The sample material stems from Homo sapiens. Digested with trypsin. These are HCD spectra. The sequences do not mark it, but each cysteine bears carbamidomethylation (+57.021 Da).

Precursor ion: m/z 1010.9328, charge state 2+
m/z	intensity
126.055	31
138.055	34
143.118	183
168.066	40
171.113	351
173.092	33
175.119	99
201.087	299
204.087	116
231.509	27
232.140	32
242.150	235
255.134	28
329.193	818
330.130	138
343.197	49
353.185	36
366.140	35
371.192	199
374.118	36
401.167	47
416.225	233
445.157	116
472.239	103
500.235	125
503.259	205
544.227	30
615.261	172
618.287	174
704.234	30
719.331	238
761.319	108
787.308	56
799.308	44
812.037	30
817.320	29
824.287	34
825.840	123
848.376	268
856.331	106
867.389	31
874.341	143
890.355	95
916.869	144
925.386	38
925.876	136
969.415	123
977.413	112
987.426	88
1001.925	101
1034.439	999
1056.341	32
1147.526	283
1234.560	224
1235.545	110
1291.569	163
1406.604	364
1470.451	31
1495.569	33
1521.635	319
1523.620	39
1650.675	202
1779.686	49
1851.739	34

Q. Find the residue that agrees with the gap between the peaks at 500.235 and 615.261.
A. The residue matching the gap of 115.026 is aspartate (D), residue mass 115.027.

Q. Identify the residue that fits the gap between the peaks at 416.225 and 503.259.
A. Subtraction gives 87.034, which matches the residue mass of serine (S) (87.032).

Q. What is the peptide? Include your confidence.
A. AVAEEDN[Deamidated]GSIGEETDSSPGR (0.99)

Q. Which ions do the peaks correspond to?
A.
| m/z | ion |
|---|---|
| 175.119 | y1 |
| 232.140 | y2 |
| 329.193 | y3 |
| 416.225 | y4 |
| 503.259 | y5 |
| 618.287 | y6 |
| 719.331 | y7 |
| 848.376 | y8 |
| 977.413 | y9 |
| 1034.439 | y10 |
| 1147.526 | y11 |
| 1234.560 | y12 |
| 1291.569 | y13 |
| 1406.604 | y14 |
| 1521.635 | y15 |
| 761.319 | y15 2+ |
| 1650.675 | y16 |
| 825.840 | y16 2+ |
| 890.355 | y17 2+ |
| 925.876 | y18 2+ |
| 171.113 | b2 |
| 242.150 | b3 |
| 371.192 | b4 |
| 500.235 | b5 |
| 615.261 | b6 |
| 787.308 | b8 |
| 874.341 | b9 |
| 987.426 | b10 |
| 817.320 | y16-NH3 2+ |
| 916.869 | y18-H2O 2+ |
| 353.185 | b4-H2O |
| 856.331 | b9-H2O |
| 969.415 | b10-H2O |
| 143.118 | a2 |
| 343.197 | a4 |
| 472.239 | a5 |
| 1001.925 | precursor-H2O 2+ |
| 173.092 | internal AE-CO |
| 201.087 | internal AE |
| 330.130 | internal AEE |
| 374.118 | internal EED |
| 445.157 | internal AEED |